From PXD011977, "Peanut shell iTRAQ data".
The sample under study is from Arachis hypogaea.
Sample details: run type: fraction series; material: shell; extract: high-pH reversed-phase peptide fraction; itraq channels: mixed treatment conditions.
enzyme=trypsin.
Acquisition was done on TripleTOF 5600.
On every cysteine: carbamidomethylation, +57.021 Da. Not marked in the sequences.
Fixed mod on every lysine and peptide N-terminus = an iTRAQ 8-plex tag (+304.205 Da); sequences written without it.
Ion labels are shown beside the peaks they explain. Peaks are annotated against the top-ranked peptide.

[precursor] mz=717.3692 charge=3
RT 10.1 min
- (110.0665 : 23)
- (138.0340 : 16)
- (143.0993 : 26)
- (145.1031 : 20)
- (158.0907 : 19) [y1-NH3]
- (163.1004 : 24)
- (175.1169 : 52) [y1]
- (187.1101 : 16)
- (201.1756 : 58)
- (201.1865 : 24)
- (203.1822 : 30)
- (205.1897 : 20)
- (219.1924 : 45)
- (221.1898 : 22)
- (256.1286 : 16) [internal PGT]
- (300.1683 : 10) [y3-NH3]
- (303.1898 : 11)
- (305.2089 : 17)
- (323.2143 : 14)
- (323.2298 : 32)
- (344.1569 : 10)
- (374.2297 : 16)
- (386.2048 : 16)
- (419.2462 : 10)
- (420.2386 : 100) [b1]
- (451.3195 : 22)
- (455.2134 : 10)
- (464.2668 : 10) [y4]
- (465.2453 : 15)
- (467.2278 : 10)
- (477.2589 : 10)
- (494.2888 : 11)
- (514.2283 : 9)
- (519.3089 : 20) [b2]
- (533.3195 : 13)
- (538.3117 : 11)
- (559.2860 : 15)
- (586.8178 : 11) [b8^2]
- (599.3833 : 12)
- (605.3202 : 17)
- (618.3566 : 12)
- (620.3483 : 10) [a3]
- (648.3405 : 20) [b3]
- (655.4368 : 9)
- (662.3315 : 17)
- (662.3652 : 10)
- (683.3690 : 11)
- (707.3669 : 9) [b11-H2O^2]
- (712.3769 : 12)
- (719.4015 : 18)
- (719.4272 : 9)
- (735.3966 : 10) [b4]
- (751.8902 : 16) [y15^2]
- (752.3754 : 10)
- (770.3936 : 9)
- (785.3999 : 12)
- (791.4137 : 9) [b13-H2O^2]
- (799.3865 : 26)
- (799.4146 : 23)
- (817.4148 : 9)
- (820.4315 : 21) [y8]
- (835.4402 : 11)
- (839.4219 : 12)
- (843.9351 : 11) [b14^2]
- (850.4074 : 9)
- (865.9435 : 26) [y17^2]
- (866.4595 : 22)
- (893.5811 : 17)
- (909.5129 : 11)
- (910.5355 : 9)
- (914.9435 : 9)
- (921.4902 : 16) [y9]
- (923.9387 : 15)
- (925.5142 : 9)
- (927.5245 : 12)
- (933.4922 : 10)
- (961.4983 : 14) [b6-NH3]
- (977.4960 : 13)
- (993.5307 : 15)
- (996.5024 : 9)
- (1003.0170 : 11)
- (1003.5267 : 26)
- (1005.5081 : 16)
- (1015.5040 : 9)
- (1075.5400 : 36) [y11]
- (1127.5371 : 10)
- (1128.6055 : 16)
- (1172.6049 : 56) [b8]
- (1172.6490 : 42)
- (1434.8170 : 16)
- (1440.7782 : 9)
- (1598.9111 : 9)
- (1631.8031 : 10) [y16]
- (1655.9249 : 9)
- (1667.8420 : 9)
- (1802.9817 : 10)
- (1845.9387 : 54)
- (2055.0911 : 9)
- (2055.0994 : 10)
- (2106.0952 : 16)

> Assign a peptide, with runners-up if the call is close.
DVESSRPPGTTPASFAAR
Estimated probability: 0.99
Other contenders: none